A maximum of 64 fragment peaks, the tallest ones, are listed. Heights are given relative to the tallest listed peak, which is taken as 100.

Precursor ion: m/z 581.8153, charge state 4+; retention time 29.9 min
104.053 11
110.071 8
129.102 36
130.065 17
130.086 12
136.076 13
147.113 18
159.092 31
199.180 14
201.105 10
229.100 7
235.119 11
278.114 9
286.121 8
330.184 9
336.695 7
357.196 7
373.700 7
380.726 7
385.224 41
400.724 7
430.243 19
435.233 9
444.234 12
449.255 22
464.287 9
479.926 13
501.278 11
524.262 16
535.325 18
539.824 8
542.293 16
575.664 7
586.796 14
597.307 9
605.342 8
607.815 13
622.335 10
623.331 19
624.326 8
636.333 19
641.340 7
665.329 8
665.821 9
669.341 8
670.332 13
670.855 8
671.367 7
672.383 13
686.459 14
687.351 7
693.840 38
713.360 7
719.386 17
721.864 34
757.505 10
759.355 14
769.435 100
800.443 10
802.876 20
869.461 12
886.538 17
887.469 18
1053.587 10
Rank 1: TRDKWLSPMGVNGIPHAFAVK
Estimated probability: 0.99
Modifications: none
Calculated mass: 2323.2259 Da
Mass error: +2.6 ppm
Cleavages seen: 14 of 20
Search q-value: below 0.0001
Peak assignments: 104.053 M immonium, 110.071 H immonium, 129.102 y1-H2O, 130.086 y1-NH3, 147.113 y1, 159.092 W immonium, 201.105 internal PM-CO, 229.100 internal PM, 235.119 internal PH, 286.121 internal PMG, 336.695 y6²⁺, 385.224 y7²⁺, 400.724 b6²⁺, 435.233 b7-H2O²⁺, 444.234 b7²⁺, 464.287 y4, 479.926 y14³⁺, 501.278 b4, 524.262 internal PHAFA, 535.325 y5, 586.796 b10²⁺, 597.307 b16³⁺, 605.342 y12²⁺, 623.331 internal PHAFAV, 636.333 b11²⁺, 669.341 b5-H2O, 670.332 b5-NH3, 670.855 y13²⁺, 672.383 y6, 687.351 b5, 713.360 b13-NH3²⁺, 719.386 y14²⁺, 721.864 b13²⁺, 769.435 y7, 800.443 b6, 869.461 b7-H2O, 887.469 b7, 1053.587 y10

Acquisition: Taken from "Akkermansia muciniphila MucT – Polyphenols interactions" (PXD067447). The sample material stems from Akkermansia muciniphila ATCC BAA-835. Recorded for this sample: strain: MucT (ATCC BAA-835); material: cells; medium: basal medium; treatment: vehicle control; time: 21 h. Proteolytic enzyme: trypsin. Which instrument and fragmentation? Orbitrap Exploris 480 and HCD.